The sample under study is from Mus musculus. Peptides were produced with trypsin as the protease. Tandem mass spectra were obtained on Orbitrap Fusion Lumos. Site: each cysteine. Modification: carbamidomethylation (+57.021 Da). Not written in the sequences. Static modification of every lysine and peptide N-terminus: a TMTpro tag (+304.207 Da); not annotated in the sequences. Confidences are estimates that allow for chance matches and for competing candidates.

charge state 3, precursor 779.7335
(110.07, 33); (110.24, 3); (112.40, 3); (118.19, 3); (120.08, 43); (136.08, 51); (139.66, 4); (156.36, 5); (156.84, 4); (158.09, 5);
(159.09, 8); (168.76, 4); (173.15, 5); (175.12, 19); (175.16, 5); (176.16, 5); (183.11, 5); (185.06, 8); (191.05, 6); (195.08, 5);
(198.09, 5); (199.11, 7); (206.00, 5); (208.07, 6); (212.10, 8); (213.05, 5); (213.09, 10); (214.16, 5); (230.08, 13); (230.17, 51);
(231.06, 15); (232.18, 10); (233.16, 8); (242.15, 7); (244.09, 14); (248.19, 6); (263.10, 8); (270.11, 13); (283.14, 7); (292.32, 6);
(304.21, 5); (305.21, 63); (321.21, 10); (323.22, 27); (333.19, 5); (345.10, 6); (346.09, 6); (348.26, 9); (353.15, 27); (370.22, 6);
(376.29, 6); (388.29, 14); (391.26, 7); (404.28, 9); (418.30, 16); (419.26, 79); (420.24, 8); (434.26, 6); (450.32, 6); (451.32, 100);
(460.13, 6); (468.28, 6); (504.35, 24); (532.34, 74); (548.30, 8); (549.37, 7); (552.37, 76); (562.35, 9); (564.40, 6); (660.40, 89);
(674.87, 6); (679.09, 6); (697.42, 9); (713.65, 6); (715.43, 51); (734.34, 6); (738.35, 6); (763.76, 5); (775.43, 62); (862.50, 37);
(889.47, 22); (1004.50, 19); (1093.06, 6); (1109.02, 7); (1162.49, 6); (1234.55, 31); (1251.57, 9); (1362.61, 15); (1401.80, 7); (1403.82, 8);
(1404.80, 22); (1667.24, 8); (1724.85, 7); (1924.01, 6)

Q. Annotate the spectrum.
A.
* 120.08 = F immonium
* 136.08 = Y immonium
* 214.16 = LQ-CO internal
* 230.08 = DN internal
* 231.06 = DD internal
* 242.15 = LQ internal
* 244.09 = QD internal
* 305.21 = cleaved tag
* 345.10 = DND internal
* 346.09 = DDD internal
* 391.26 = a1
* 419.26 = b1
* 451.32 = y1
* 460.13 = DNDD internal
* 504.35 = a2
* 532.34 = b2
* 552.37 = y2
* 660.40 = b3
* 697.42 = y3-H2O
* 715.43 = y3
* 775.43 = b4
* 862.50 = y4
* 889.47 = b5
* 1004.50 = b6
* 1234.55 = b8
* 1362.61 = b9

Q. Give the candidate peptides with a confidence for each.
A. NLQDNDDDQLFYTK
Est. probability: 99%
Not ruled out: n/a

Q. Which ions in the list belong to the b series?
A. b1, b2, b3, b4, b5, b6, b8 and b9.

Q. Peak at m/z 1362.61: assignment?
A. The peak at m/z 1362.61 is b9: the first 9 residues (NLQDNDDDQ), charge 1+.

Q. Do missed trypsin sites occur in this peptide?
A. There are none.

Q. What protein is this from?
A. Procollagen-lysine,2-oxoglutarate 5-dioxygenase 2 (Plod2, Q9R0B9), residues 184 to 197.